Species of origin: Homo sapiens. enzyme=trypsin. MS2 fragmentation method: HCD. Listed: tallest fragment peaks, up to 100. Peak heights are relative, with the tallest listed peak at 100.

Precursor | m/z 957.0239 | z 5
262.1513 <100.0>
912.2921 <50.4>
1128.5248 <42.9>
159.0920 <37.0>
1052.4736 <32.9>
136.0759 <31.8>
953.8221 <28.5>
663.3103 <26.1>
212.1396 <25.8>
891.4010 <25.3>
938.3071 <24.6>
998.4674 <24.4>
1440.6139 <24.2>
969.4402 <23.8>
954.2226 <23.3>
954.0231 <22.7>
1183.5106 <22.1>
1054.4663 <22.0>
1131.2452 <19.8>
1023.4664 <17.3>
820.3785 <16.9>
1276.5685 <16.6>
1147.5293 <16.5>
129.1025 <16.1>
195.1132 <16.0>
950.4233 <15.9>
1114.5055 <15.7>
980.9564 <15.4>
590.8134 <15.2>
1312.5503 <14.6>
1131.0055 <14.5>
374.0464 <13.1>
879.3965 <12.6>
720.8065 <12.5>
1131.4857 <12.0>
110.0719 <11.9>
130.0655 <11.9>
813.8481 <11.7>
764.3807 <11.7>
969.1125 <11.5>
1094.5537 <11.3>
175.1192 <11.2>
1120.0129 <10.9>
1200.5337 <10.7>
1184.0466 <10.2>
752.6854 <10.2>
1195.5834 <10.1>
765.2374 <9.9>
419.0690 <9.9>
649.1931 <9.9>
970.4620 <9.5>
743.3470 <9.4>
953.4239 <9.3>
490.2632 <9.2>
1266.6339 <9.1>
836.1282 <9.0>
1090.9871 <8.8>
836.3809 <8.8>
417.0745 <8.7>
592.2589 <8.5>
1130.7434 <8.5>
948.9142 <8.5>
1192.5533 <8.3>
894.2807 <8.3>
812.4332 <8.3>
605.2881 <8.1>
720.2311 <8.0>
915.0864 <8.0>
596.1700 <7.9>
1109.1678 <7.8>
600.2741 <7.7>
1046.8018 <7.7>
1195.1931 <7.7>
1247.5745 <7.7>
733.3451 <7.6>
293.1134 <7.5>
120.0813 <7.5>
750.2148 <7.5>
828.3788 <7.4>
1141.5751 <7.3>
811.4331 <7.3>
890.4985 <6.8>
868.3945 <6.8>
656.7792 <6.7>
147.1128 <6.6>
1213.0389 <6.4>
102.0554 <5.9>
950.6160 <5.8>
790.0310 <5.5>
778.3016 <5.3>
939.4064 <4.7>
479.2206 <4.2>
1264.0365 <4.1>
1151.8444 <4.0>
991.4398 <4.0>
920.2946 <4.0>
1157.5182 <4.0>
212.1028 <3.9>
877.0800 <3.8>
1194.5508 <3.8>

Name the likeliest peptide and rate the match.
* YEDRVPMYEEQWSYYDDKQPYPSRPPFDNQHSQDLDSR	99%

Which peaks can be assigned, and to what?
262.1513: y2
1128.5248: y19(2+)
159.0920: Imm-W
1052.4736: y26(3+)
136.0759: Imm-Y
663.3103: b5
891.4010: b7
998.4674: y17(2+)
1440.6139: b11
969.4402: y24(3+)+i
1183.5106: b9
1054.4663: b8
1023.4664: y25(3+)
820.3785: y7
195.1132: internal PP
1114.5055: y27(3+)
1312.5503: b10
720.8065: b11(2+)
110.0719: Imm-H
813.8481: b12(2+)
969.1125: y24(3+)
175.1192: y1
1120.0129: y19-NH3(2+)
1184.0466: y20-NH3(2+)
752.6854: y19(3+)
953.4239: p-H2O(5+)
490.2632: y4
592.2589: b9(2+)
1192.5533: y20(2+)
605.2881: y5
600.2741: y10(2+)
733.3451: y6
293.1134: b2
120.0813: Imm-F
828.3788: y14(2+)
656.7792: b10(2+)
102.0554: Imm-E
479.2206: y8(2+)

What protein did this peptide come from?
Tight junction protein 1 (TJP1, Q07157), residues 1080 to 1117.

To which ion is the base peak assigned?
The peak at m/z 262.1513 is y2: the last 2 residues (SR), charge 1+.